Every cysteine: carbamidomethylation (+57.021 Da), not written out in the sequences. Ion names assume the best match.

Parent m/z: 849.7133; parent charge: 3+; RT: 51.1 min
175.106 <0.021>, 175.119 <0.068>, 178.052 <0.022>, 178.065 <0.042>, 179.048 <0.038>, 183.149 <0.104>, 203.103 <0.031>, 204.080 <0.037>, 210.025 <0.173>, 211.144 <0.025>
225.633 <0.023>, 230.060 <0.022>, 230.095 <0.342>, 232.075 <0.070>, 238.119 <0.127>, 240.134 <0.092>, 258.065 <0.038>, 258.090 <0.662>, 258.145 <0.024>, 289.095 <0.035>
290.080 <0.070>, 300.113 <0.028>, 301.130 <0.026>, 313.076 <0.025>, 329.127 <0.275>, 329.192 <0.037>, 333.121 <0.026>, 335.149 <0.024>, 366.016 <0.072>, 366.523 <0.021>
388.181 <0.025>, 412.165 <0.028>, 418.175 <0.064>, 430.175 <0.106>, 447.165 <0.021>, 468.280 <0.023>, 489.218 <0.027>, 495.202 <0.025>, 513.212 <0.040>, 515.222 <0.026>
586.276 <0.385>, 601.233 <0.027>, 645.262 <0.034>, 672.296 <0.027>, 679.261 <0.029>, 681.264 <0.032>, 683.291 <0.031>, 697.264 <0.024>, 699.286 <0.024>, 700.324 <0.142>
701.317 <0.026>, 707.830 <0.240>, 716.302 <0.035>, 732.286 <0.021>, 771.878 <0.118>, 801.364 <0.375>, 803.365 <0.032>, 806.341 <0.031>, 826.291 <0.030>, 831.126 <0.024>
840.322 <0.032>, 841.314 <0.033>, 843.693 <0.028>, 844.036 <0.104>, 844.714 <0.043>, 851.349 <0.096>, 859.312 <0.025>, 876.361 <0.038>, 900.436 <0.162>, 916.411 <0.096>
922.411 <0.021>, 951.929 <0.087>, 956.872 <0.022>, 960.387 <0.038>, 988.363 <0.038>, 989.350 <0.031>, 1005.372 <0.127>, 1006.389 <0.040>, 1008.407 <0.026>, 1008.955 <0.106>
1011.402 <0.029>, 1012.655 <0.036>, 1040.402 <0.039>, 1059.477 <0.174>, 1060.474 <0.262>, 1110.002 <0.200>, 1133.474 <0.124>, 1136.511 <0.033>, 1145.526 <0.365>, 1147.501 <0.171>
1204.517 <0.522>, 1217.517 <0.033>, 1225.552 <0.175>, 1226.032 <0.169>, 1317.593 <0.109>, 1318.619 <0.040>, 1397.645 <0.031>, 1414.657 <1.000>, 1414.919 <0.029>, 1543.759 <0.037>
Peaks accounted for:
| m/z | ion |
|---|---|
| 175.119 | y1 +R |
| 329.192 | y3 +GP |
| 489.218 | y4 +C |
| 586.276 | y5 +P |
| 700.324 | y6 +N |
| 801.364 | y7 +T |
| 900.436 | y8 +V |
| 1060.474 | y9 +C |
| 1147.501 | y10 +S |
| 1204.517 | y11 +G |
| 1317.593 | y12 +I |
| 1414.657 | y13 +P |
| 707.830 | y13^2+ |
| 771.878 | y14^2+ +K |
| 916.411 | y16^2+ +CE |
| 951.929 | y17^2+ +A |
| 1008.955 | y18^2+ +N |
| 1059.477 | y19^2+ +T |
| 1110.002 | y20^2+ +T |
| 1145.526 | y21^2+ +A |
| 1225.552 | y22^2+ +C |
| 258.090 | b2 +PC |
| 329.127 | b3 +A |
| 430.175 | b4 +T |
| 645.262 | b6 +TN |
| 716.302 | b7 +A |
| 1005.372 | b9 +CE |
| 1133.474 | b10 +K |
| 672.296 | b12^2+ +PI |
| 683.291 | y6-NH3 |
| 1397.645 | y13-NH3 |
| 1136.511 | y21-H2O^2+ |
| 412.165 | b4-H2O |
| 513.212 | b5-H2O |
| 699.286 | b7-NH3 |
| 859.312 | b8-NH3 |
| 988.363 | b9-NH3 |
| 230.095 | a2 |
| 301.130 | a3 |
| 843.693 | p-H2O^3+ |
| 844.036 | p-NH3^3+ |
| 175.106 | internal-TT-CO |
| 183.149 | internal-PI-CO |
| 203.103 | internal-TT |
| 204.080 | internal-CA-CO |
| 211.144 | internal-PI |
| 232.075 | internal-CA |
| 240.134 | internal-EK-H2O |
| 258.145 | internal-EK |
| 290.080 | internal-CE |
| 333.121 | internal-CAT |
| 388.181 | internal-ATTN |
| 418.175 | internal-CEK |
| 447.165 | internal-TNAC |
| 468.280 | internal-EKPI |
Top candidate: PCATTNACEKPIGSCVTNPCGPR
Conf.: almost certain
Formula: C101H167N33O36S4; Calculated monoisotopic mass: 2546.1134 Da; Share of listed intensity explained: 80%; Cleavages seen: 20 of 22; From protein: Keratin, type I cuticular Ha3-II (KRT33B, Q14525); Organism: Homo sapiens; Observed mass: 2546.118 Da; Order not fixed by the main ion series: C8-E9, G21-P22

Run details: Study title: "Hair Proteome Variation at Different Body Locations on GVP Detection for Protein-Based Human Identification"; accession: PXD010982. Taxonomy: Homo sapiens. Sample conditions: material: hair. Digested with trypsin. Run on Q Exactive, fragmented with HCD.